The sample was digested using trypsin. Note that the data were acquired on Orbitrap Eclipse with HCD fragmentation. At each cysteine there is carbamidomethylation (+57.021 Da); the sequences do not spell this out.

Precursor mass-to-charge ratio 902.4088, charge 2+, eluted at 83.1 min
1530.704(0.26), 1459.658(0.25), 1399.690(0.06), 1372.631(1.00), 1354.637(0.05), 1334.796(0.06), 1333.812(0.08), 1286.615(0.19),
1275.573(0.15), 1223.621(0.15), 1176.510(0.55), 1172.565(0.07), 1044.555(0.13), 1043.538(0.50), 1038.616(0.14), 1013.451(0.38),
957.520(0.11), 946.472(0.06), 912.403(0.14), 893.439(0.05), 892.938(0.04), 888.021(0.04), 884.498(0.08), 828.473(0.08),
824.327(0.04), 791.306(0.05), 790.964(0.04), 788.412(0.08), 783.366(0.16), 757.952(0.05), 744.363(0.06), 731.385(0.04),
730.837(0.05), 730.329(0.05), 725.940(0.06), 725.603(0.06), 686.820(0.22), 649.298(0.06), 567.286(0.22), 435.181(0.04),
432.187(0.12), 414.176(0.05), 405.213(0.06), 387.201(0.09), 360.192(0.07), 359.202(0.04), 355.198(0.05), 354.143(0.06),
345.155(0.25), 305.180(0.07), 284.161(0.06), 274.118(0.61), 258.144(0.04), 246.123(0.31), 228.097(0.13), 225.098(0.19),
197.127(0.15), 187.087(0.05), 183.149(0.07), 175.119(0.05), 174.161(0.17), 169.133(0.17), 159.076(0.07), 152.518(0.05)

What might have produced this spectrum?
SWASPVYTETDGTFSR (almost certain)

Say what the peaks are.
159.076 [internal-AS], 169.133 [internal-PV-28], 175.119 [y1], 197.127 [internal-PV], 246.123 [a2], 274.118 [b2], 284.161 [internal-SPV], 345.155 [b3], 355.198 [internal-ASPV], 360.192 [internal-PVY], 414.176 [b4-18], 432.187 [b4], 567.286 [y5], 686.820 [y12^2], 730.329 [y13^2], 730.837 [y13^2 isotope], 783.366 [y7], 912.403 [y8], 1013.451 [y9], 1176.510 [y10], 1275.573 [y11], 1354.637 [y12-18], 1372.631 [y12], 1459.658 [y13], 1530.704 [y14]

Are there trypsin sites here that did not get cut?
It has none.

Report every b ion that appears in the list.
b2, b3 and b4.

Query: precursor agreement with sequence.
Since the calculated m/z is 902.4128, the error works out to -4.5 ppm.